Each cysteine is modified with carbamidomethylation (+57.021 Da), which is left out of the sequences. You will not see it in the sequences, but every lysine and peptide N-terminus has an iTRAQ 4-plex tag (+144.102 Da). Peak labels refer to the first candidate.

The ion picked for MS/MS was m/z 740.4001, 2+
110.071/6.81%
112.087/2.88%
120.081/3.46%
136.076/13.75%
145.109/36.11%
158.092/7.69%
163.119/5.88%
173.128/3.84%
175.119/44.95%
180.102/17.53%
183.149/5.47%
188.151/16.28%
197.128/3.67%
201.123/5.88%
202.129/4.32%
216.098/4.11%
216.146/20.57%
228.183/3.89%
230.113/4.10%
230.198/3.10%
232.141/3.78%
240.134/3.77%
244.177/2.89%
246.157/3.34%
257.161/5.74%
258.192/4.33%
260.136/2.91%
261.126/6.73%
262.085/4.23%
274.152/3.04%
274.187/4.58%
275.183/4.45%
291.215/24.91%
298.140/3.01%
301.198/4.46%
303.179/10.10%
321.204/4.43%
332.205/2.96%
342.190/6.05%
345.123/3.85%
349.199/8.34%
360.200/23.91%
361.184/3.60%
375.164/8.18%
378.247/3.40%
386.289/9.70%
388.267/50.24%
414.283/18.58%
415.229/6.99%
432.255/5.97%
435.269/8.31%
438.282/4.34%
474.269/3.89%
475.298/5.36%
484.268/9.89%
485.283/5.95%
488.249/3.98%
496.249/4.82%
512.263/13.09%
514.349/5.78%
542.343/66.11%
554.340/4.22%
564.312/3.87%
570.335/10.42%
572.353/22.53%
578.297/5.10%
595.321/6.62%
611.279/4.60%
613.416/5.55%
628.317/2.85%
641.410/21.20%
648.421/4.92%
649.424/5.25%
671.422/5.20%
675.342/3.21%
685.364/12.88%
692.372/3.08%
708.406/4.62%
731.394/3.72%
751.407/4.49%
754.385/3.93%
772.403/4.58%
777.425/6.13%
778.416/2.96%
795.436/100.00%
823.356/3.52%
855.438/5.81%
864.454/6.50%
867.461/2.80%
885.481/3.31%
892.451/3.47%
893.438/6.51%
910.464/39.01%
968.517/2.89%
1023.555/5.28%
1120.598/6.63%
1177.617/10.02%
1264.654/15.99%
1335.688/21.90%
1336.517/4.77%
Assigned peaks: y1 175.12; y2 274.19; y4 432.26; y5 595.32; y6 708.41; y7 795.44; y8 910.46; y9 1023.56; y10 1120.60; y11 1177.62; y12 1264.65; b1 216.15; b2 303.18; b3 360.20; b5 570.34; b6 685.36; b7 772.40; b8 885.48; y1-NH3 158.09; y2-NH3 257.16; y4-NH3 415.23; y5-NH3 578.30; y7-H2O 777.43; y7-NH3 778.42; y8-H2O 892.45; y8-NH3 893.44; b3-H2O 342.19; b7-H2O 754.39; b8-H2O 867.46; a1 188.15; a2 275.18; a3 332.21; a5 542.34; prec-H2O^2+ 731.39; int SL-CO 173.13; int SL 201.12; imm. R-NH3 112.09; imm. Y 136.08; intact tag 145.11
Best candidate: ASGPLN(deam)SLYGTVR, 99%
Modifications: deamidation on N6; Calculated mass: 1478.7851 Da; Mass error: +0.4 ppm; Matched intensity: 55%; Source protein: Prominin-2 (Prom2, Q3UUY6); Species: Mus musculus; Stretches of unproven order: G10-T11

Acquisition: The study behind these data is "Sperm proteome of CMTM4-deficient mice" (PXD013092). The sample was taken from Mus musculus. Sample details: material: sperm; itraq mix: Cmtm4 knockout and wild type. The digest was prepared with trypsin. The mass spectrometer was Q Exactive.